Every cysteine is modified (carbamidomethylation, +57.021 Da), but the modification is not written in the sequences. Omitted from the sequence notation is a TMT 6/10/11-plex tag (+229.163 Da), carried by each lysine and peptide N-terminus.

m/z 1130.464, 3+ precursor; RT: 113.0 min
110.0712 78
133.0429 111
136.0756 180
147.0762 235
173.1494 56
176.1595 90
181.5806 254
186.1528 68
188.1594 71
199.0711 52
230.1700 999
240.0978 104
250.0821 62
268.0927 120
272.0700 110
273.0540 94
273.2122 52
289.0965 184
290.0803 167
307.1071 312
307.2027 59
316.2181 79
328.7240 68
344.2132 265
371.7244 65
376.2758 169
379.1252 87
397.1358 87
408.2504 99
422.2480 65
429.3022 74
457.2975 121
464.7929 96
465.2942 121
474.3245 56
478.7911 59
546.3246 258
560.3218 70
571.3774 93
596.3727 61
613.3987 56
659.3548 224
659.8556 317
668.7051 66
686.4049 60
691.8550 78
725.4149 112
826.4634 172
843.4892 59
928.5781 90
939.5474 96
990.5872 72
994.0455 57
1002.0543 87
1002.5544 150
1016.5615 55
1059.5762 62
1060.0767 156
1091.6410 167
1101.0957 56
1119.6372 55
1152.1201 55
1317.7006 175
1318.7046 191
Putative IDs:
* NIRETLYM[Oxidation]DVNKDNT[Phospho]ES[Phospho]S[Phospho]EECQ 0.75
Annotation: intact tag at 230.1700, y2 at 307.1071, b1 at 344.2132, y1 at 147.0762, b9-64+i at 1318.7046, y2-18 at 289.0965, imm. Y at 136.0756, b9-64 at 1317.7006, b5-17 at 826.4634, y2-17 at 290.0803, a7 at 1091.6410, b2 at 457.2975, b4-17 at 725.4149, imm. C(cam) at 133.0429, b6-17 at 939.5474, int VNK at 571.3774, a1 at 316.2181, a2 at 429.3022, b7^2 at 560.3218, b4^2 at 371.7244, b5^2 at 422.2480, b3-17 at 596.3727, int DVNK at 686.4049, b3^2 at 307.2027, b5 at 843.4892, b6^2 at 478.7911, b3 at 613.3987, b7 at 1119.6372

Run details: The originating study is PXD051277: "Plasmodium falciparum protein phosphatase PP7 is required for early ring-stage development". Species of origin: Plasmodium falciparum 3D7. Proteolytic enzyme: trypsin. Acquisition details: instrument Orbitrap Eclipse, fragmentation HCD.